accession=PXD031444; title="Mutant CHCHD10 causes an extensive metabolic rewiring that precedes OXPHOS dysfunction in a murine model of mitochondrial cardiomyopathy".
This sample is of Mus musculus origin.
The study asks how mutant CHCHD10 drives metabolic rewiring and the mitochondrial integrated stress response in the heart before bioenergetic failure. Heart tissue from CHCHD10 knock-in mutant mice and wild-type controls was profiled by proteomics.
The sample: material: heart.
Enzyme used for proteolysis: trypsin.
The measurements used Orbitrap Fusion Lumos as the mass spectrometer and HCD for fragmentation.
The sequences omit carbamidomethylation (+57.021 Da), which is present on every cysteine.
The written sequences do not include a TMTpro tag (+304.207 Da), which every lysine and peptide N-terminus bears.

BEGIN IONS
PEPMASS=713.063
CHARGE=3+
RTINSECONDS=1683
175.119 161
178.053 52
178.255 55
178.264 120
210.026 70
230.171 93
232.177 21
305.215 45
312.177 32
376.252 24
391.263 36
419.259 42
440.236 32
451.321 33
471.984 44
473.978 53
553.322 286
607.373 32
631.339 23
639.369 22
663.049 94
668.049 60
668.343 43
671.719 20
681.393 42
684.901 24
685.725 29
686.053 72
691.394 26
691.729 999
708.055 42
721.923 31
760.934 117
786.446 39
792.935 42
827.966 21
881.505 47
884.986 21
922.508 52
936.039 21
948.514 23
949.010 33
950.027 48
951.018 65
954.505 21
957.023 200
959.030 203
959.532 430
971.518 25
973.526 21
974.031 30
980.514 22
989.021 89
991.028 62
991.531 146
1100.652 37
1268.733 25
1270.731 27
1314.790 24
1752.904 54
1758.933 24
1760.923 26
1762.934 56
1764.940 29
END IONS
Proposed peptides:
1. NM(+15.99)EQTIKDLQHR - near certain, 99%
Modified residues: oxidation on M2; Measured neutral mass: 2136.167 Da; Residues whose order the peaks leave open: none
What each peak is: 175.119 (y1+), 312.177 (y2+), 440.236 (y3+), 553.322 (y4+), 668.343 (y5+), 1100.652 (y6+), 607.373 (y7++), 1314.790 (y8+), 721.923 (y9++), 786.446 (y10++), 419.259 (b1+), 792.935 (b8++), 631.339 (b3-CH4SO+), 973.526 (b11-NH3++), 391.263 (a1+), 691.729 (prec-CH4SO+++), 305.215 (intact tag), 974.031 (b11-NH3++ isotope)